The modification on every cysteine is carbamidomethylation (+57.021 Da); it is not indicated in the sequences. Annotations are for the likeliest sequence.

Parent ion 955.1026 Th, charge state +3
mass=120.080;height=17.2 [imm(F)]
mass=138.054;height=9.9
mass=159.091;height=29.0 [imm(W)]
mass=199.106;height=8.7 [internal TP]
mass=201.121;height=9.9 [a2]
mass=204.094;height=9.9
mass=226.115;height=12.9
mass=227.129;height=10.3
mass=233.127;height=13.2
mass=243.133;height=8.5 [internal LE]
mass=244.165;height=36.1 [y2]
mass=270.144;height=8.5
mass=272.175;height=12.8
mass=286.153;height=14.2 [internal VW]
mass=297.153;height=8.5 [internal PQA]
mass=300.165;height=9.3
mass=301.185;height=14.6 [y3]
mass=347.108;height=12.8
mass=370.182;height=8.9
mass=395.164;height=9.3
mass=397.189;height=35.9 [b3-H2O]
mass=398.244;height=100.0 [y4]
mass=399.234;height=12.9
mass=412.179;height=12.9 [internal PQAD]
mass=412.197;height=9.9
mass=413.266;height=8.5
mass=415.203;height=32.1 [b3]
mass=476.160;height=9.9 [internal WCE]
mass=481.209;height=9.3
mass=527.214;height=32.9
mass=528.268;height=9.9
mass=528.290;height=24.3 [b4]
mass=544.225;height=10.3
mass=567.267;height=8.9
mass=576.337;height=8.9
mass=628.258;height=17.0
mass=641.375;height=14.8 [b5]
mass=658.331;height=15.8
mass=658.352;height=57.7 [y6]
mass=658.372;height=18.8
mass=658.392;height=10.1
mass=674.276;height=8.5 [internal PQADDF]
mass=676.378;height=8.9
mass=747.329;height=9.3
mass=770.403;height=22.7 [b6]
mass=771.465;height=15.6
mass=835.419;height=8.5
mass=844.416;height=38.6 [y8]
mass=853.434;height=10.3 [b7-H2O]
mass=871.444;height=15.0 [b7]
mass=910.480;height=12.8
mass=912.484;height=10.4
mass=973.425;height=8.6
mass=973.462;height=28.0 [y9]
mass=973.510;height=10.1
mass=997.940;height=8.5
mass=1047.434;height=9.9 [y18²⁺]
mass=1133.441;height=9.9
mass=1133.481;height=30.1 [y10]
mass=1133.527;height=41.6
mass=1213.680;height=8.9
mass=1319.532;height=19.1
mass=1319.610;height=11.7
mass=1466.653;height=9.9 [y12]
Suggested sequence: EVWLLETPQADDFWCEGEPYPGPK
P(correct): 99%
Modified residues: only the fixed ones; Elemental formula: C132H183N29O41S; Calculated monoisotopic mass: 2862.2847 Da; Precursor error: +0.4 ppm; From protein: 2-aminoethanethiol dioxygenase (ADO, Q96SZ5); Residues: 244-267; Species: Homo sapiens; Precursor neutral mass: 2862.286 Da; Order taken from the database: E1-W3, P8-D12, F13-W14, G17-E18, P19-Y20, P23-K24

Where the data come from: Sample from Homo sapiens. The sample: material: induced pluripotent stem cells; strain: 32R1-P32. Digest: trypsin. What were the spectra measured on? TripleTOF 5600.